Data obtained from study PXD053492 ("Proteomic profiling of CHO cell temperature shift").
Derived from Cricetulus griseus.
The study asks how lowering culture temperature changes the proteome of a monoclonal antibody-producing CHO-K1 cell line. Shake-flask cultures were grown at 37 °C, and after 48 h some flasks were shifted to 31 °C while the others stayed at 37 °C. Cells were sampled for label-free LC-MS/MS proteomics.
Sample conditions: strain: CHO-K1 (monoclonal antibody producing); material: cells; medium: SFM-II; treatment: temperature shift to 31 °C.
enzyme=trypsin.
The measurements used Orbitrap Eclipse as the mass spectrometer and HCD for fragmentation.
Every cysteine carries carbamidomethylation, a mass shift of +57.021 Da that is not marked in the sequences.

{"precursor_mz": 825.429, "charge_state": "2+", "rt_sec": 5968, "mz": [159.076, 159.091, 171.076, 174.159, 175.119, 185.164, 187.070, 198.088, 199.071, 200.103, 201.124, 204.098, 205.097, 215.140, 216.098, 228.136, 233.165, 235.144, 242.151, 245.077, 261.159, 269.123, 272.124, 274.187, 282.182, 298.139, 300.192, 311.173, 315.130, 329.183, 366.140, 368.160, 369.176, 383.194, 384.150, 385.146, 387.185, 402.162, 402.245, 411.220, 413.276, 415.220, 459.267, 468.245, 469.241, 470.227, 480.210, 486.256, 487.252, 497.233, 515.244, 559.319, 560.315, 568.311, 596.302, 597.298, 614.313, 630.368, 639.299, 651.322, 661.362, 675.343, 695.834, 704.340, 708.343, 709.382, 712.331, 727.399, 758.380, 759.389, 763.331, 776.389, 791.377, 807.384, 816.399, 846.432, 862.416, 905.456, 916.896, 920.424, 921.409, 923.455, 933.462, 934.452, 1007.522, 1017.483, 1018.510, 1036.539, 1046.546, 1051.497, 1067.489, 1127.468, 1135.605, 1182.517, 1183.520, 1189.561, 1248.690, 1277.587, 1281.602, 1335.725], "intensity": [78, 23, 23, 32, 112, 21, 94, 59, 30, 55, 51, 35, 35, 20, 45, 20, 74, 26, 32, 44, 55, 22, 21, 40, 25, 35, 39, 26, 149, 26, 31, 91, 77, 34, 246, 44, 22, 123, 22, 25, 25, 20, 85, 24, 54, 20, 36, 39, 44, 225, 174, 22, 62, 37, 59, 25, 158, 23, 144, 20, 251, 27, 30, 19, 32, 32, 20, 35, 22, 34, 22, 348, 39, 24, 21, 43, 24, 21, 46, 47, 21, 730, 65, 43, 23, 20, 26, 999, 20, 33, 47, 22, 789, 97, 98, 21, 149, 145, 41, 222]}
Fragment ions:
a2 159.076
y1 175.119
b2 187.070
internal QS-H2O 198.088
internal AQ 200.103
internal SL 201.124
internal QS 216.098
internal LF-CO 233.165
internal LF 261.159
y2 274.187
internal SLV-H2O 282.182
internal SLV 300.192
internal QSL-H2O 311.173
b3 315.130
internal QSL 329.183
b4-H2O 384.150
b4 402.162
y3 402.245
internal SLVL 413.276
y4 459.267
a5 487.252
b5-H2O 497.233
b5 515.244
y5 560.315
y10 2+ 568.311
b6-H2O 596.302
b6 614.313
y6 661.362
b7-H2O 709.382
b7 727.399
y7-H2O 758.380
y7 776.389
y8-H2O 905.456
y8 923.455
y9 1036.539
y10 1135.605
y11 1248.690
y12 1335.725
Possible sequences:
- DAQSLVLFDTTGQVR (near certain, 99%)
Modifications: none | Calculated monoisotopic mass: 1648.8420 Da | Matched intensity: 71% | Bonds covered: 13 of 14 | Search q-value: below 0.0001 | Residues whose order the peaks leave open: D1-A2
Probably co-isolated: FGYVDFESAEDLEK (2+, m/z 824.88): b2 205.097, b3 368.160, y6 704.340, y7 791.377, y8 920.424, y9 1067.489, y10 1182.517